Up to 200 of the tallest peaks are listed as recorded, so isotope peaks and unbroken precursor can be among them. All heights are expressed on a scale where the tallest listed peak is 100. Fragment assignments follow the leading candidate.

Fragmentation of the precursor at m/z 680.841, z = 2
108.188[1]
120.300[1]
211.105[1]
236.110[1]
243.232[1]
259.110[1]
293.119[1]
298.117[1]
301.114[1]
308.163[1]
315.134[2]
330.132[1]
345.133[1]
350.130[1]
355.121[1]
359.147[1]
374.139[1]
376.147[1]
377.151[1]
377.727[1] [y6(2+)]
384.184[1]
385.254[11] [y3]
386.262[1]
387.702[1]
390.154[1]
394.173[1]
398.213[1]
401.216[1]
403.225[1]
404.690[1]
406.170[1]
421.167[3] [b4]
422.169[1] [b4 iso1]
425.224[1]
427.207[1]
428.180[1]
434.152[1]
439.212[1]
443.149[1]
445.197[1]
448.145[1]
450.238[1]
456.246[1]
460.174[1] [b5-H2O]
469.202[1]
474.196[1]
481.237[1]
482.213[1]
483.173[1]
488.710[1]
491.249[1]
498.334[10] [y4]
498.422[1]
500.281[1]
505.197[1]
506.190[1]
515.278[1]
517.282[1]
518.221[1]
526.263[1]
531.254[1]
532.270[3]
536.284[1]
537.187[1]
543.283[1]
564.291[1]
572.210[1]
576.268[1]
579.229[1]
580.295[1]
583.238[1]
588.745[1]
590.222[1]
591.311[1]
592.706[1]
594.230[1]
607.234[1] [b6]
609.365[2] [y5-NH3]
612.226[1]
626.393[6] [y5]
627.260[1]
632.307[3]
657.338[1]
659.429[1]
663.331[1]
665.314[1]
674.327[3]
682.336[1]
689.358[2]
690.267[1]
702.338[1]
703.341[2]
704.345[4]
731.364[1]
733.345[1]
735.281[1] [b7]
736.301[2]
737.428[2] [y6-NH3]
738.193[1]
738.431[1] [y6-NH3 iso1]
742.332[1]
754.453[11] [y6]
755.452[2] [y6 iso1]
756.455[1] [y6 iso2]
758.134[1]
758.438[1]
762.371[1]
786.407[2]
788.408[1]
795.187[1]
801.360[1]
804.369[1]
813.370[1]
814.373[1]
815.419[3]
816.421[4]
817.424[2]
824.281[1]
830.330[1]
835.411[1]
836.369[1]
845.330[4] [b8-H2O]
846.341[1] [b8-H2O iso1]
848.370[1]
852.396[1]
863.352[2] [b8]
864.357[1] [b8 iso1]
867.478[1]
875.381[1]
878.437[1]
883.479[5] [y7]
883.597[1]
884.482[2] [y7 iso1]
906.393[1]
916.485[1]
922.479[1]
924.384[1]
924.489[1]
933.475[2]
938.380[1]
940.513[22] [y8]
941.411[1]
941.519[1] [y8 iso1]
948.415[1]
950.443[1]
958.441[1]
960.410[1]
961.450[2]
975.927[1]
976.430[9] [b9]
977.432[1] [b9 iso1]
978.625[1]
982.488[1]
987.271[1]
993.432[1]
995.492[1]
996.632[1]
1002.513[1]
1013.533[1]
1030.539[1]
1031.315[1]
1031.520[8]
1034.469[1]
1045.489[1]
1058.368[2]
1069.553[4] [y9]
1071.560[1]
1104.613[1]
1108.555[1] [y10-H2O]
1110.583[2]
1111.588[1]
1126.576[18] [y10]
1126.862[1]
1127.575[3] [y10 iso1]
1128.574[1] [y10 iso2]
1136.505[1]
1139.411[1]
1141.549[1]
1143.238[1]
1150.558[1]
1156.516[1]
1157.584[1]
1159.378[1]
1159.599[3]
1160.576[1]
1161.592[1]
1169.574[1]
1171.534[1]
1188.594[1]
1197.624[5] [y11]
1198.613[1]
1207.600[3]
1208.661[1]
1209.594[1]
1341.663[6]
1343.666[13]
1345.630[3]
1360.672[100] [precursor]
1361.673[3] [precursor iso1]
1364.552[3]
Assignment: YAGEGEQQLPLR [99%]
Calculated mass: 1359.6783 Da | Matched intensity: 57% | Cleavages seen: 9 of 11 | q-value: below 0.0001 | From protein: MGS-like domain-containing protein (PDIGIT_LOCUS3977, A0A9W4U7X1) | Location: 195-206 | Organism: Periconia digitata | Observed mass: 1359.667 Da | Order not fixed by the main ion series: P10-R12

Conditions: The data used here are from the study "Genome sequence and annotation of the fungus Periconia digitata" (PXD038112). The sample analysed here came from Periconia digitata. Sample conditions: strain: Y3 (CNCM I-4278); material: mycelium. Digestion of the proteins employed trypsin. Mass spectrometer used: timsTOF Pro.